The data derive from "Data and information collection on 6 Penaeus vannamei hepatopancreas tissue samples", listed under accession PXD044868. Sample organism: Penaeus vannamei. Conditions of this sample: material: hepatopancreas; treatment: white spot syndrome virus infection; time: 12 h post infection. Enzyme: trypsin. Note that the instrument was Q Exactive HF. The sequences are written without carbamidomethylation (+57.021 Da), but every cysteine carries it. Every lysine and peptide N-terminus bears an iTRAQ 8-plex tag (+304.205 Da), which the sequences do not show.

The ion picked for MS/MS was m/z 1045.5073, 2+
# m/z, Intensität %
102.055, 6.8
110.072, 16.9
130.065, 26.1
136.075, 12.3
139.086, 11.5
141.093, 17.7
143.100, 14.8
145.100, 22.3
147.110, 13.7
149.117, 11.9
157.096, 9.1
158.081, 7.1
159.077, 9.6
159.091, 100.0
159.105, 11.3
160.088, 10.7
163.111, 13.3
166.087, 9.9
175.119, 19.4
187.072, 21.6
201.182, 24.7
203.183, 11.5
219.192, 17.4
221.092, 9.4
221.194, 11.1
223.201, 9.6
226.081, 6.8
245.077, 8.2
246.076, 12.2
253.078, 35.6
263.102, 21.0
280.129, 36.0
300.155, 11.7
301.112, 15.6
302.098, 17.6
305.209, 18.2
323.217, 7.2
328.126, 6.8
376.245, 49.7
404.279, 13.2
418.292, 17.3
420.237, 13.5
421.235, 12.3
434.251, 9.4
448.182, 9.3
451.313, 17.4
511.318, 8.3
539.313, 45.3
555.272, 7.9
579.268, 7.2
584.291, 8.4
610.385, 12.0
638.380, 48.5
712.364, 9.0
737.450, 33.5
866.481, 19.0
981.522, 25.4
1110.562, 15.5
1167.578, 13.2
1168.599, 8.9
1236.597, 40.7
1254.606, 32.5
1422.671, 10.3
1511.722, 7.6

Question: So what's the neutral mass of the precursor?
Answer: 2089.000 Da; that is (m/z − 1.00728) times 2.

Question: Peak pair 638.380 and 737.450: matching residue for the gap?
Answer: The spacing comes out at 99.070. That corresponds to valine (V), residue mass 99.068.

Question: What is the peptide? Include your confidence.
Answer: AYVVEDEGSWALGENF
Est. probability: 0.99

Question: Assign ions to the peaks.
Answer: 102.055 Imm-E, 136.075 Imm-Y, 159.077 int. EG-28, 159.091 Imm-W, 166.087 y1, 187.072 int. EG, 245.077 int. ED, 263.102 y2-17, 280.129 y2, 300.155 int. LGE, 301.112 int. GEN, 302.098 int. DEG, 305.209 whole tag, 376.245 b1, 448.182 y4-18, 511.318 a2, 539.313 b2, 579.268 y5, 610.385 a3, 638.380 b3, 737.450 b4, 866.481 b5, 981.522 b6, 1110.562 b7, 1167.578 b8, 1236.597 b9-18, 1254.606 b9, 1422.671 b10-18, 1511.722 b11